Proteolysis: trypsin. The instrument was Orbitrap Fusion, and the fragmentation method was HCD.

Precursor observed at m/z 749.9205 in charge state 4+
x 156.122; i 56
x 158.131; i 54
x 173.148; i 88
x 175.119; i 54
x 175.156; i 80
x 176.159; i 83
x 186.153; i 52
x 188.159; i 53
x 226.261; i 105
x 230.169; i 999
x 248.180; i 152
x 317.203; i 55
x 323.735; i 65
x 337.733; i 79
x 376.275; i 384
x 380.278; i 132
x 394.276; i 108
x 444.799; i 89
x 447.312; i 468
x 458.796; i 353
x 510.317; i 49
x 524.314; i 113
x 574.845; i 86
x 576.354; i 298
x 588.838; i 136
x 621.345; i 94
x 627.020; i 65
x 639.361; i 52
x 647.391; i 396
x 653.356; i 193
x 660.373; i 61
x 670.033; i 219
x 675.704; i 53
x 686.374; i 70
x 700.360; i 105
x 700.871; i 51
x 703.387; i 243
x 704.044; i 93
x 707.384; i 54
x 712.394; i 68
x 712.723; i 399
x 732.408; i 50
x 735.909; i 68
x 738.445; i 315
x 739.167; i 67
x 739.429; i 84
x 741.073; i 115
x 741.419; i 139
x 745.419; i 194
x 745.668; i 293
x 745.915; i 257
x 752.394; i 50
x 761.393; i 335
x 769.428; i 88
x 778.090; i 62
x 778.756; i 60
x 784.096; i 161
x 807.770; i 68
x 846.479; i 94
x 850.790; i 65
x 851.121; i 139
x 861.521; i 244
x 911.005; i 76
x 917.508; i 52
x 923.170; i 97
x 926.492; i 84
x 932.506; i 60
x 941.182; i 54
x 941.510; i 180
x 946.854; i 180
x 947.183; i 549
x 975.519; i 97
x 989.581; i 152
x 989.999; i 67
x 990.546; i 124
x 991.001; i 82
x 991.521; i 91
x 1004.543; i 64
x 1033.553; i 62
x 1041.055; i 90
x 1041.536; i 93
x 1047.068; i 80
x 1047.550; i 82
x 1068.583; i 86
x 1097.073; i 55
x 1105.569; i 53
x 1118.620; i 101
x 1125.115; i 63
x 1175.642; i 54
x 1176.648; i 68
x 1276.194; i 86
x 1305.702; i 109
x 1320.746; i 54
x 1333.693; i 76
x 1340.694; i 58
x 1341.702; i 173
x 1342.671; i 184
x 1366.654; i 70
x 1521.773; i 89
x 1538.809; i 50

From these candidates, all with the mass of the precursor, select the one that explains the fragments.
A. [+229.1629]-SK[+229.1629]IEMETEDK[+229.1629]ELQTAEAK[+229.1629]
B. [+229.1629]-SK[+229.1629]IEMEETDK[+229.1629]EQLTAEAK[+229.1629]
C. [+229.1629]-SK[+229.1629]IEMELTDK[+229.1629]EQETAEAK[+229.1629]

Option: B; peptide: [+229.1629]-SK[+229.1629]IEMEETDK[+229.1629]EQLTAEAK[+229.1629].

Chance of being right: 99%
Fragment annotation: 230.169 is cleaved tag | 317.203 is b1 | 337.733 is b2^2 | 376.275 is y1 | 394.276 is b3^2 | 447.312 is y2 | 458.796 is b4^2 | 524.314 is b5^2 | 576.354 is y3 | 588.838 is b6^2 | 627.020 is b10^3 | 647.391 is y4 | 653.356 is b7^2 | 670.033 is b11^3 | 712.723 is b12^3 | 738.445 is y9^2 | 745.419 is prec-H2O^4 | 745.668 is prec-NH3^4 | 745.915 is prec-NH3^4 isotope | 752.394 is b9-H2O^2 | 761.393 is b9^2 | 784.096 is b14^3 | 807.770 is b15^3 | 846.479 is y11^2 | 850.790 is b16^3 | 851.121 is b16^3 isotope | 861.521 is y6 | 911.005 is y12^2 | 975.519 is y13^2 | 989.581 is y7 | 1004.543 is b11^2 | 1041.055 is y14^2 | 1068.583 is b12^2 | 1105.569 is y15^2 | 1118.620 is y8 | 1125.115 is b13^2 | 1175.642 is b14^2 | 1305.702 is b7 | 1521.773 is b9